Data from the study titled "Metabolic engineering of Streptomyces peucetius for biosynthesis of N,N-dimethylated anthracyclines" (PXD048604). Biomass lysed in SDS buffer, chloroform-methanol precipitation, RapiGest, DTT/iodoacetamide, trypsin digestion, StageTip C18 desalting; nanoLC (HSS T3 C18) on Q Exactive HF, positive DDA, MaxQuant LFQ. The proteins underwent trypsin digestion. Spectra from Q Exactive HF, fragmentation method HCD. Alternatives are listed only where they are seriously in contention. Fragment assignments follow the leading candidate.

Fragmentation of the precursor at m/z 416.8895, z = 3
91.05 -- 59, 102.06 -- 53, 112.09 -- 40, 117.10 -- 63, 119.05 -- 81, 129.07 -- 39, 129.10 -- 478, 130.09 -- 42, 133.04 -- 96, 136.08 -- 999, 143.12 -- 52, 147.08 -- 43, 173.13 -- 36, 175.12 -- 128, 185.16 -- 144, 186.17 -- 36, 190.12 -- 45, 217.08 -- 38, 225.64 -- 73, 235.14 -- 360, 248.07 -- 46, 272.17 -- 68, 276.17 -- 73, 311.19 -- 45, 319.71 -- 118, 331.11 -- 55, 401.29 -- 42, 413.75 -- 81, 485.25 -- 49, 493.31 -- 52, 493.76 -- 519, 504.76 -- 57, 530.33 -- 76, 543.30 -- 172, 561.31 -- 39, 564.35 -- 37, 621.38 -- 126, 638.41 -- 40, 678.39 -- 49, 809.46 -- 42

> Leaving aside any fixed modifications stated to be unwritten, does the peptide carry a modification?
Yes, the peptide bears carbamidomethylation on C3.

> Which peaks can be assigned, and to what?
112.09 -> imm. R-17, 133.04 -> imm. C(cam), 136.08 -> imm. Y, 175.12 -> y1, 235.14 -> a2, 248.07 -> internal-C[Carbamidomethyl]S, 272.17 -> y2, 311.19 -> y5-17^2, 319.71 -> y5^2, 413.75 -> y7^2, 485.25 -> y8-17^2, 493.76 -> y8^2, 543.30 -> y9^2, 621.38 -> y5-17, 638.41 -> y5, 809.46 -> y7-17

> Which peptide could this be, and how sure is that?
YVC[Carbamidomethyl]STPLRPR (99%)

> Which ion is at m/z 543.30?
The ion y9^2 gives the peak at m/z 543.30; it corresponds to the last 9 residues (VCSTPLRPR), charge 2+.

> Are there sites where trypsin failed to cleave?
No.

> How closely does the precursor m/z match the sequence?
The calculated m/z comes out at 416.8888, for an error of +1.8 ppm.

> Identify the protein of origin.
Dihydropyrimidinase (hydA, A0ABY6IEL8), residues 291 to 300.